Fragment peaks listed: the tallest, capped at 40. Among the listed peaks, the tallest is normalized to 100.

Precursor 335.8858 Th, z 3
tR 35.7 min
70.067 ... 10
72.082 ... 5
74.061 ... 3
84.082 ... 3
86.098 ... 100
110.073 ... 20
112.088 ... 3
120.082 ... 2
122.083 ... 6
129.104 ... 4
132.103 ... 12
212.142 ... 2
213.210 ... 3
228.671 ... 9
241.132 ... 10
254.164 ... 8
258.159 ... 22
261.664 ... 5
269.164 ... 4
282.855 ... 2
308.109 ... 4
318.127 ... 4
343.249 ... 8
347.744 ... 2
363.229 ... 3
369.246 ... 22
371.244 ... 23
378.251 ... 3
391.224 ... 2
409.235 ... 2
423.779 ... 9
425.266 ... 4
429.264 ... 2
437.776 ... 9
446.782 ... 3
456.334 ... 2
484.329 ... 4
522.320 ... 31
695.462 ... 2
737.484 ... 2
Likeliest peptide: TRIIPRHL
Est. probability: 99%
Competing matches: none in contention
Modified residues: none; Elemental formula: C45H80N16O10; Precursor mass error: +11.2 ppm; Share of listed intensity explained: 82%; Bond coverage: 6 of 7; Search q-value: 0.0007; Order not fixed by the main ion series: T1-R2
Identified fragments: immonium P 70.067, a1 74.061, immonium L/I 86.098, immonium H 110.073, immonium R-NH3 112.088, y1 132.103, b2-NH3 241.132, int PR 254.164, b2 258.159, y4^2 261.664, y2 269.164, a3 343.249, b6^2 369.246, b3 371.244, int PRH 391.224, y3 425.266, b7-NH3^2 429.264, b7^2 437.776, a4 456.334, b4 484.329, y4 522.320, b6 737.484

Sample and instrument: Source species: Homo sapiens. The study examines how knocking out single genes of the HLA class I antigen processing and presentation machinery (B2M, TAP1, TAP2, TAPBP, IRF2, PDIA3, ERAP1, GANAB, SPPL3, CANX, CALR) in isogenic HAP1 cells changes the presented immunopeptidome compared with wild type cells. Three biological replicates per clone were immunoprecipitated for HLA-I peptides and measured by DDA and DIA, alongside shotgun proteomics. Sample conditions: strain: HAP1; material: cultured cells; extract: HLA class I immunopeptides (W6/32 immunoprecipitation). The peptides were analyzed without enzymatic digestion. Instrument: Q Exactive HF, HCD.